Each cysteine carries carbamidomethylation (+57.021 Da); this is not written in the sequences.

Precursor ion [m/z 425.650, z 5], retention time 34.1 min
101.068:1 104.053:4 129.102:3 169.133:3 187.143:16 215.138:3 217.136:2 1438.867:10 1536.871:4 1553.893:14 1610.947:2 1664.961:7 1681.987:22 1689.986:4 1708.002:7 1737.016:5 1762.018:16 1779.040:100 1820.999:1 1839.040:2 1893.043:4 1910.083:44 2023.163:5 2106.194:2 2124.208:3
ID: TIMPKDIQLARRIRGERA (90%)
Formula: C90H162N32O25S
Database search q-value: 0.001
Precursor neutral mass: 2123.214 Da
Identified fragments: 1438.867 (y_12); 1553.893 (y_13); 1681.987 (y_14); 1779.040 (y_15); 1910.083 (y_16); 2023.163 (y_17); 215.138 (b_2); 1536.871 (y_13-NH3); 1664.961 (y_14-NH3); 1762.018 (y_15-NH3); 1893.043 (y_16-NH3); 187.143 (a_2); 2124.208 (precursor); 104.053 (M immonium)

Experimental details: Taxonomy: Homo sapiens. Sample details: material: jejunum biopsy tissue; extract: peptides, guanidine HCl homogenate, acetonitrile precipitation, HLB solid phase extraction, reduced and alkylated. Prep note: protease digestion skipped. The peptides were measured on Q Exactive.